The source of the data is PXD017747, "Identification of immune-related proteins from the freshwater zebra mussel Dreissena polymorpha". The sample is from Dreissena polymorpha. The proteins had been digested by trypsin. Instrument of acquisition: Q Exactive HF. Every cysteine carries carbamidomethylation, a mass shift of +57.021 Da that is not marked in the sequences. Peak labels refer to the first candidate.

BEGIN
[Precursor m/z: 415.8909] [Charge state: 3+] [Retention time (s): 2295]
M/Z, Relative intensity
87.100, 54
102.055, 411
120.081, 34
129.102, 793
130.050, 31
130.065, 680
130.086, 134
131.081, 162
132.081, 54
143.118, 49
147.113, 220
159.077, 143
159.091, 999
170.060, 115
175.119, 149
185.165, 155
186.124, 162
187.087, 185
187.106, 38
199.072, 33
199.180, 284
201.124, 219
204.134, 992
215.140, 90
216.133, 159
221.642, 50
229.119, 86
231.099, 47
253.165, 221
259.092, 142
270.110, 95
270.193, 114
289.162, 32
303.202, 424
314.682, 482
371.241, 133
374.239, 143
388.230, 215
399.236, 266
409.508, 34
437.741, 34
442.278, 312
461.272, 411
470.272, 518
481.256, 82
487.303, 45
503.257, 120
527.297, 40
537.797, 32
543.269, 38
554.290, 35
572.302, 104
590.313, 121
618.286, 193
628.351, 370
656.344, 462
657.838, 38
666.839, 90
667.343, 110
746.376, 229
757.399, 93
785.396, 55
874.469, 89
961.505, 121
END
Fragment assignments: {"imm. E": 102.055, "y1-H2O": 129.102, "y1-NH3": 130.086, "int SA-CO": 131.081, "y1": 147.113, "int SA": 159.077, "imm. W": 159.091, "y2-H2O": 186.124, "y2-NH3": 187.106, "y2": 204.134, "b2-NH3": 253.165, "b2": 270.193, "y3": 303.202, "a3": 371.241, "y4": 374.239, "b3": 399.236, "a4": 442.278, "y5": 461.272, "b4": 470.272, "int REAW": 543.269, "y6-H2O": 572.302, "y6": 590.313, "a6": 757.399, "b6": 785.396}
Peptide call: IREAWESAVGK
Est. probability: 99%
Modified residues: none; Formula: C55H88N16O17; Monoisotopic mass: 1244.6513 Da; Share of listed intensity explained: 56%; Bonds covered: 9 of 10; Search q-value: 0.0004; Source protein: Vitellogenin domain-containing protein (DPMN_192633, A0A9D4BFA6); Position in protein: 652-662; Precursor neutral mass: 1244.651 Da; Order not shown by the fragments: I1-R2